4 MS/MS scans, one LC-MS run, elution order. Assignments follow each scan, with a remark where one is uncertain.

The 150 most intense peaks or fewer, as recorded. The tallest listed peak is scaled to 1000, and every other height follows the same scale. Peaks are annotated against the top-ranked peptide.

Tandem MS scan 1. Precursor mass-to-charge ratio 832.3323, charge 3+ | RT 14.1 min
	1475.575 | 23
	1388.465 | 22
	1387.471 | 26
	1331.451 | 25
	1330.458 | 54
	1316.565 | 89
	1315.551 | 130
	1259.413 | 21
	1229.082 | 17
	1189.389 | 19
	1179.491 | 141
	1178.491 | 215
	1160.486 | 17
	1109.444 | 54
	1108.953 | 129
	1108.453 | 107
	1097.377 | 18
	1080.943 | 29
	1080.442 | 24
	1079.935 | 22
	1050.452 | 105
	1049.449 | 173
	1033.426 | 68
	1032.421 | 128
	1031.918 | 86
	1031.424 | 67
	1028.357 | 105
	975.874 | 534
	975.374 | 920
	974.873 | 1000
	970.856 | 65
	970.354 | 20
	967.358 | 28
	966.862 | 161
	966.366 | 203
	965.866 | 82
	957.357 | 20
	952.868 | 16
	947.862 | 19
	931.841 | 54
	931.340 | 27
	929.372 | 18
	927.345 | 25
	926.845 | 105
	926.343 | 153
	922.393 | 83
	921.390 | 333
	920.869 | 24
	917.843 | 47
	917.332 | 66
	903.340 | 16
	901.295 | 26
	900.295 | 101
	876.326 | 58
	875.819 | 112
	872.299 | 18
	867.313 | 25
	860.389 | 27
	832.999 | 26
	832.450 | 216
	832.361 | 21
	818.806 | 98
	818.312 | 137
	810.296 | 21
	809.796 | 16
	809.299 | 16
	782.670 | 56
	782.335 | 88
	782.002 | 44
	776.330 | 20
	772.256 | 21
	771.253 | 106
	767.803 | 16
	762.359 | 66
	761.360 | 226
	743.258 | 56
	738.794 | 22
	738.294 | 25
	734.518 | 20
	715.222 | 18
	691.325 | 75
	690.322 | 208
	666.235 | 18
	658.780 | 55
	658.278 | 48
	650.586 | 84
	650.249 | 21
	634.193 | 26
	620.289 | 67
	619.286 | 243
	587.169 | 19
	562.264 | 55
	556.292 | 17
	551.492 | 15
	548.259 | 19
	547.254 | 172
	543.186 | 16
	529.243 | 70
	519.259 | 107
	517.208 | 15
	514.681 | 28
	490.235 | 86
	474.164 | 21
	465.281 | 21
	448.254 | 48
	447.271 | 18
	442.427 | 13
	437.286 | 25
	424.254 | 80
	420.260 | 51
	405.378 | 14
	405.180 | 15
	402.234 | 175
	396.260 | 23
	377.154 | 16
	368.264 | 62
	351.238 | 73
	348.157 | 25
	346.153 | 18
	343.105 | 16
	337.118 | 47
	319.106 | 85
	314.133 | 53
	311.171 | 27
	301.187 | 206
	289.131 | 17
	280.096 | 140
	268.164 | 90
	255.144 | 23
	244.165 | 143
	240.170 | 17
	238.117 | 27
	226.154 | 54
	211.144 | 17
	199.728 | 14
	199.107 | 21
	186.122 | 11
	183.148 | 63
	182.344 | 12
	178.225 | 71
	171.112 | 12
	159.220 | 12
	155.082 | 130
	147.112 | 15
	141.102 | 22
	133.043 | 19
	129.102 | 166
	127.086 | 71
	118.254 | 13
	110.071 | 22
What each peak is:
y1 +K 147.112
y2 +P 244.165
y3 +G 301.187
y4 +T 402.234
y5 +C(cam) 562.264
y6 +G 619.286
y7 +A 690.322
y8 +A 761.360
y9 +C(cam) 921.390
y10 +Q 1049.449
y11 +E 1178.491
y12 +H 1315.551
y12^2+ 658.278
y13 +C(cam) 1475.575
y13^2+ 738.294
y14^2+ +C(cam) 818.312
y15^2+ +D 875.819
y16^2+ +T 926.343
y17^2+ +P 974.873
y19^2+ +PL 1079.935
y20^2+ +G 1108.453
y21^3+ +K 782.002
b2 +C(triox)K 280.096
b3 +G 337.118
b5 +PL 547.254
b15^2+ 903.340
y1-H2O 129.102
y2-H2O 226.154
y10-NH3 1032.421
y11-H2O 1160.486
y14-H2O^2+ 809.299
y15-NH3^2+ 867.313
y17-H2O^2+ 965.866
y17-NH3^2+ 966.366
b3-H2O 319.106
b5-H2O 529.243
b11-H2O^2+ 650.249
a5 519.259
GP-CO internal 127.086
GP internal 155.082
PT-CO internal 171.112
PL-CO internal 183.148
KG internal 186.122
PT internal 199.107
PL internal 211.144
GPL internal 268.164
PTD internal 314.133
KGPL internal 396.260
PTDC(cam) internal 474.164
C(cam)C(cam)HE internal 587.169
PTDC(cam)C(cam) internal 634.193
PTDC(cam)C(cam)H internal 771.253
H immonium 110.071
C(cam) immonium 133.043
b5 M+1 548.259
y6 M+1 620.289
y12^2+ M+1 658.780
y7 M+1 691.325
y13^2+ M+1 738.794
y8 M+1 762.359
PTDC(cam)C(cam)H internal M+1 772.256
y21^3+ M+1 782.335
y21^3+ M+2 782.670
y14-H2O^2+ M+1 809.796
y14-H2O^2+ M+2 810.296
y15^2+ M+1 876.326
y9 M+1 922.393
y16^2+ M+1 926.845
y16^2+ M+2 927.345
y17-NH3^2+ M+1 966.862
y17-NH3^2+ M+2 967.358
y17^2+ M+1 975.374
y17^2+ M+2 975.874
y10-NH3 M+1 1033.426
y10 M+1 1050.452
y19^2+ M+1 1080.442
y19^2+ M+2 1080.943
y20^2+ M+1 1108.953
y11 M+1 1179.491
y12 M+1 1316.565
Possible peptides:
1. C(triox)KGPLPTDC(cam)C(cam)HEQC(cam)AAGC(cam)TGPK - long shot, 25%
2. something unlisted - likely, 75%

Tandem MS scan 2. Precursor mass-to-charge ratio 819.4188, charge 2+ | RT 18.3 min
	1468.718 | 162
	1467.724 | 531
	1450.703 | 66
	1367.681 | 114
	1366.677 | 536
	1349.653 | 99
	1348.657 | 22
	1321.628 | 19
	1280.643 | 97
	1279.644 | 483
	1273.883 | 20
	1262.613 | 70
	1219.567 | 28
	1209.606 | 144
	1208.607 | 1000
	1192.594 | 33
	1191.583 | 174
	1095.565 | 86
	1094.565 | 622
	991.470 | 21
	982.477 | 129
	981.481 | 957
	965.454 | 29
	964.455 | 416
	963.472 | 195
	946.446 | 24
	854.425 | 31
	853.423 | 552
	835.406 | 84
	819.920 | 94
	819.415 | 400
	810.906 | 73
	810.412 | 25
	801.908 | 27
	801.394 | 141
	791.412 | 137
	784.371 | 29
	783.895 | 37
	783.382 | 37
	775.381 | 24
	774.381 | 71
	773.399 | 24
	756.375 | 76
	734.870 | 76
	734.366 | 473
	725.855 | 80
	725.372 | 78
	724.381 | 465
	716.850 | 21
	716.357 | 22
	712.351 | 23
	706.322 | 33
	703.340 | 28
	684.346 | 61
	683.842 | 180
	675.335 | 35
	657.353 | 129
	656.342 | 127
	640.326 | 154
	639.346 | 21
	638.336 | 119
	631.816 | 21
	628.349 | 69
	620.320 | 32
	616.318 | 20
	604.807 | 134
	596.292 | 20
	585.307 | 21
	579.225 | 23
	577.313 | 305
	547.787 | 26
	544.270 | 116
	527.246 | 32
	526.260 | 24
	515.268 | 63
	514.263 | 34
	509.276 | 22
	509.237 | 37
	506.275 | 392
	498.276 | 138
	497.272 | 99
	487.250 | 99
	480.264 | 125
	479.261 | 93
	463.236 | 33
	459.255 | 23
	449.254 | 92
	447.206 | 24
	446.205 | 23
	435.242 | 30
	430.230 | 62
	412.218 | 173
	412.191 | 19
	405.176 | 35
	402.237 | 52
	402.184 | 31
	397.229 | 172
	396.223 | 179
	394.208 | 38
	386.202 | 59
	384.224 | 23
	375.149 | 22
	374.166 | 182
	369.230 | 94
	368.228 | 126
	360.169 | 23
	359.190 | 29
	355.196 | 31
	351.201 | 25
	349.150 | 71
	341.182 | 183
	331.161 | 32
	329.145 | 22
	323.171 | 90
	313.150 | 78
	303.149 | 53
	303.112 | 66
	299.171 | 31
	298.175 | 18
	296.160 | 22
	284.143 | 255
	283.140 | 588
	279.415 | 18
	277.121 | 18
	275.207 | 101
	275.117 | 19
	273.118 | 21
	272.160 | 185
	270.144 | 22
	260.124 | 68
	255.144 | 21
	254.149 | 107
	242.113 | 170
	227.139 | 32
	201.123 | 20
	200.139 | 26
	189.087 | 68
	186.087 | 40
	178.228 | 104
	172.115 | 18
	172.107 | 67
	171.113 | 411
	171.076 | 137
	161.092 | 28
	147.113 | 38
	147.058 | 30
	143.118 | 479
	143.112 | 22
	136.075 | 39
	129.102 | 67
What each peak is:
y1 +K 147.113
y2 +K 275.207
y3 +C(pam) 449.254
y4 +G 506.275
y5 +A 577.313
y6 +F 724.381
y7 +E 853.423
y8 +Q 981.481
y9 +I 1094.565
y9^2+ 547.787
y10 +N 1208.607
y10^2+ 604.807
y11 +A 1279.644
y11^2+ 640.326
y12 +S 1366.677
y12^2+ 683.842
y13 +T 1467.724
y13^2+ 734.366
y14^2+ +V 783.895
b2 +AV 171.113
b3 +T 272.160
b4 +S 359.190
b5 +A 430.230
b6 +N 544.270
b7 +I 657.353
y1-H2O 129.102
y7-H2O 835.406
y8-H2O 963.472
y8-NH3 964.455
y10-NH3 1191.583
y10-NH3^2+ 596.292
y11-NH3 1262.613
y11-NH3^2+ 631.816
y12-H2O 1348.657
y12-NH3 1349.653
y12-NH3^2+ 675.335
y13-NH3 1450.703
y13-NH3^2+ 725.855
b3-H2O 254.149
b4-H2O 341.182
b5-H2O 412.218
b6-H2O 526.260
b6-NH3 527.246
a2 143.118
a5 402.237
precursor-H2O^2+ 810.412
precursor-NH3^2+ 810.906
precursor^2+ 819.415
TS-CO internal 161.092
TS-H2O internal 171.076
AN internal 186.087
TS internal 189.087
VT internal 201.123
TSA-H2O internal 242.113
TSA internal 260.124
SAN internal 273.118
EF internal 277.121
ANI internal 299.171
AGC(pam) internal 303.112
C(pam)K internal 303.149
GC(pam)K internal 360.169
TSAN internal 374.166
SANI internal 386.202
QEF internal 405.176
b2 M+1 172.115
y12^2+ M+1 684.346
y13^2+ M+1 734.870
precursor^2+ M+1 819.920
y7 M+1 854.425
y8-NH3 M+1 965.454
y8 M+1 982.477
y9 M+1 1095.565
y10-NH3 M+1 1192.594
y10 M+1 1209.606
y11 M+1 1280.643
y12 M+1 1367.681
y13 M+1 1468.718
Possible peptides:
1. AVTSANIQEFAGC(pam)KK - very likely, 90%

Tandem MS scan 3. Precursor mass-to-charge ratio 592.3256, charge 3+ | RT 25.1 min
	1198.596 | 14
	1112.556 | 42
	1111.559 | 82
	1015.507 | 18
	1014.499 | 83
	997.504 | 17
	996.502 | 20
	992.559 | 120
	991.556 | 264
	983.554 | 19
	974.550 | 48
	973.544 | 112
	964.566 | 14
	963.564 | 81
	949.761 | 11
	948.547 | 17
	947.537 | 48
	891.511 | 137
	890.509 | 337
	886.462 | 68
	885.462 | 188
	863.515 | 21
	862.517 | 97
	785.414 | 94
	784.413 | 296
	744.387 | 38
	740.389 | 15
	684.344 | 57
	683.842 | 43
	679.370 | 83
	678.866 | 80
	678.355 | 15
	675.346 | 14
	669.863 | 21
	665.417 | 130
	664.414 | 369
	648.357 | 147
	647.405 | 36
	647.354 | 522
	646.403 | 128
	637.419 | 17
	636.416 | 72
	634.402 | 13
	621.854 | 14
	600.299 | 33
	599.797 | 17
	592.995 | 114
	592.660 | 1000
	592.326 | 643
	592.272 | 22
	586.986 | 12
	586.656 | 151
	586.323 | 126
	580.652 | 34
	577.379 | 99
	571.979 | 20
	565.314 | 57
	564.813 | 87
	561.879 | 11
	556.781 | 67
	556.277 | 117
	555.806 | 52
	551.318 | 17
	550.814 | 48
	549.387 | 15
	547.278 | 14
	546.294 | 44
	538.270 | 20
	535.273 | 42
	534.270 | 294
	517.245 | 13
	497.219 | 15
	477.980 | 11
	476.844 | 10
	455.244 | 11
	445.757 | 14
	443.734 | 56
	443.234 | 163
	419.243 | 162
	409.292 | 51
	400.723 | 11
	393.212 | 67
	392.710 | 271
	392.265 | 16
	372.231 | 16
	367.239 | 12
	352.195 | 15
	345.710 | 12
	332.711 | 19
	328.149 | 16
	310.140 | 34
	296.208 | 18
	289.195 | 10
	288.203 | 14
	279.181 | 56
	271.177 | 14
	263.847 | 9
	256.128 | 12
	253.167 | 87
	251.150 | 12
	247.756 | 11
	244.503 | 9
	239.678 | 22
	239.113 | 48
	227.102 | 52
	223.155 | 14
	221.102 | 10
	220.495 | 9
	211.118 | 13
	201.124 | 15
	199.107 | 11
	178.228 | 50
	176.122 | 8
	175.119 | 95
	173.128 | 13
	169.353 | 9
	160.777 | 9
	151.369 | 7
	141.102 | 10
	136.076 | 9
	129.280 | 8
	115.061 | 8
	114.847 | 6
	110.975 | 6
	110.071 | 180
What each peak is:
y1 +R 175.119
y2 +L 288.203
y3 +M 419.243
y4 +D 534.270
y5 +L 647.354
y6 +H 784.413
y6^2+ 392.710
y7 +T 885.462
y7^2+ 443.234
y8 +E 1014.499
y9 +P 1111.559
y9^2+ 556.277
y10 +S 1198.596
y10^2+ 599.797
y12^2+ +PA 683.842
y13^2+ +L 740.389
b2 +(+26)-LR 296.208
b3 +L 409.292
b5 +PA 577.379
b5^2+ 289.195
b6 +S 664.414
b6^2+ 332.711
b8 +PE 890.509
b8^2+ 445.757
b9 +T 991.556
b10^2+ +H 564.813
b12^2+ +LD 678.866
b13^2+ +M 744.387
y2-NH3 271.177
y4-NH3 517.245
y9-H2O^2+ 547.278
b2-NH3 279.181
b3-NH3 392.265
b6-H2O 646.403
b7-H2O^2+ 372.231
b9-H2O 973.544
b10-H2O^2+ 555.806
b12-H2O^2+ 669.863
a5 549.387
a6 636.416
a8 862.517
a9 963.564
precursor-H2O^3+ 586.323
precursor^3+ 592.326
PE-CO internal 199.107
TH-CO internal 211.118
TH-H2O internal 221.102
HL-CO internal 223.155
PE internal 227.102
TH internal 239.113
HL internal 251.150
PAS internal 256.128
PET-H2O internal 310.140
PET internal 328.149
THL internal 352.195
HLDM internal 497.219
H immonium 110.071
y1 M+1 176.122
y6^2+ M+1 393.212
y7^2+ M+1 443.734
y4 M+1 535.273
y9^2+ M+1 556.781
b10^2+ M+1 565.314
precursor-H2O^3+ M+1 586.656
precursor-H2O^3+ M+2 586.986
precursor^3+ M+1 592.660
precursor^3+ M+2 592.995
a6 M+1 637.419
b6-H2O M+1 647.405
y5 M+1 648.357
b6 M+1 665.417
b12^2+ M+1 679.370
y12^2+ M+1 684.344
y6 M+1 785.414
a8 M+1 863.515
y7 M+1 886.462
b8 M+1 891.511
a9 M+1 964.566
b9-H2O M+1 974.550
b9 M+1 992.559
y8 M+1 1015.507
y9 M+1 1112.556
Possible peptides:
1. (+26)-LRLPASPETHLDMLR - very likely, 85%
2. something unlisted - long shot, 15%

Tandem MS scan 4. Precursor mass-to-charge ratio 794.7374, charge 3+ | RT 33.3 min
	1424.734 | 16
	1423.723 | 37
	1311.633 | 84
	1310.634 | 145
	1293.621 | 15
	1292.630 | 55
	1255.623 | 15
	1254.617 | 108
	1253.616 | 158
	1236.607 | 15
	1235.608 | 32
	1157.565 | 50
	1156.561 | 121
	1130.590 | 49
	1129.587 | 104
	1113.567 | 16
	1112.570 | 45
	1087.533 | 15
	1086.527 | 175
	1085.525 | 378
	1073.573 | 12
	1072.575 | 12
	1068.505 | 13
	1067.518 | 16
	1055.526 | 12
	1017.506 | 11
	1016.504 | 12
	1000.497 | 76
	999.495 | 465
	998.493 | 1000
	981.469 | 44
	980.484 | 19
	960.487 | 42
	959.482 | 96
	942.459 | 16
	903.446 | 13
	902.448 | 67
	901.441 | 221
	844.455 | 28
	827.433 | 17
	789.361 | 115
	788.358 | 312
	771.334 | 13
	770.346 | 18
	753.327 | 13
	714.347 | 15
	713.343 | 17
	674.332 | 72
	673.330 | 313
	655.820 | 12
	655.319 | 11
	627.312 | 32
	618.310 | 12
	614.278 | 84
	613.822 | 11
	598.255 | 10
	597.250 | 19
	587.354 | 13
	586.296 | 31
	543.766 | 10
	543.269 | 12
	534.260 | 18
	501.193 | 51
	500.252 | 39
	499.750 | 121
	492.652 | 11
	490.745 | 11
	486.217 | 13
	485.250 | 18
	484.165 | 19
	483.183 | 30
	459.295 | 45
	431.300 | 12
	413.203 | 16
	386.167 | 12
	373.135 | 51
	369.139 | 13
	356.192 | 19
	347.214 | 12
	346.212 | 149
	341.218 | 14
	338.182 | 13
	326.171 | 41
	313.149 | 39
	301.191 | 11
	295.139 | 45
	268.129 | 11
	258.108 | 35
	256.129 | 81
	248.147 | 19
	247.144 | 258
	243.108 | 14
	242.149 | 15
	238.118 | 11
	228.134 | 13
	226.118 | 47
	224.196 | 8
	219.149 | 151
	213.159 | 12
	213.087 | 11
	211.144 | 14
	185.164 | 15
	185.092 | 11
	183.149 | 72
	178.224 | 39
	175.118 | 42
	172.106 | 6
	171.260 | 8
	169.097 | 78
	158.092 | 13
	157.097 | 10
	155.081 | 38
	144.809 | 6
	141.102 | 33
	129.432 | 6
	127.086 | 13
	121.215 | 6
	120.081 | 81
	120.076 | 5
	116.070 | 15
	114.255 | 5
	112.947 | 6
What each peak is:
y1 +R 175.118
y2 +Y 338.182
y3 +F 485.250
y4 +T 586.296
y5 +S 673.330
y6 +D 788.358
y7 +L 901.441
y8 +P 998.493
y8^2+ 499.750
y9 +S 1085.525
y9^2+ 543.269
y10 +A 1156.561
y11 +P 1253.616
y11^2+ 627.312
y12 +G 1310.634
y12^2+ 655.820
y13 +L 1423.723
b2 +FV 247.144
b3 +V 346.212
b4 +I 459.295
b5 +Q 587.354
b7 +NE(me) 844.455
b8 +D 959.482
b9 +L 1072.575
b10 +G 1129.587
y1-NH3 158.092
y5-H2O 655.319
y6-H2O 770.346
y6-NH3 771.334
y6-NH3^2+ 386.167
y8-H2O 980.484
y8-NH3 981.469
y8-H2O^2+ 490.745
y9-H2O 1067.518
y9-NH3 1068.505
y9-H2O^2+ 534.260
y11-H2O 1235.608
y11-H2O^2+ 618.310
y12-H2O 1292.630
b7-NH3 827.433
b8-NH3 942.459
b10-NH3 1112.570
a2 219.149
a4 431.300
GP-CO internal 127.086
PA-CO internal 141.102
GP internal 155.081
SP-CO internal 157.097
PA internal 169.097
PL-CO internal 183.149
SP internal 185.092
VI-CO internal 185.164
PL internal 211.144
VI internal 213.159
GPA internal 226.118
PAS-H2O internal 238.118
IQ internal 242.149
QN internal 243.108
PAS internal 256.129
NE(me) internal 258.108
GPAS internal 313.149
PLD internal 326.171
VIQ internal 341.218
IQN internal 356.192
NE(me)D internal 373.135
SPLD internal 413.203
NE(me)DL internal 486.217
QNE(me)D internal 501.193
F immonium 120.081
b2 M+1 248.147
b3 M+1 347.214
y8^2+ M+1 500.252
y9^2+ M+1 543.766
y5 M+1 674.332
y6 M+1 789.361
y7 M+1 902.448
y7 M+2 903.446
b8 M+1 960.487
y8 M+1 999.495
y8 M+2 1000.497
b9 M+1 1073.573
y9 M+1 1086.527
y9 M+2 1087.533
b10-NH3 M+1 1113.567
b10 M+1 1130.590
y10 M+1 1157.565
y11-H2O M+1 1236.607
y11 M+1 1254.617
y11 M+2 1255.623
y12 M+1 1311.633
y13 M+1 1424.734
Possible peptides:
1. FVVIQNE(me)DLGPASPLDSTFYR - very likely, 85%
2. something unlisted - long shot, 15%

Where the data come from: The sample material stems from Homo sapiens. Recorded for this sample: material: ErbB2 immunoprecipitate, gel band. The peptides result from digestion with trypsin. Which instrument and fragmentation? Orbitrap Fusion and HCD.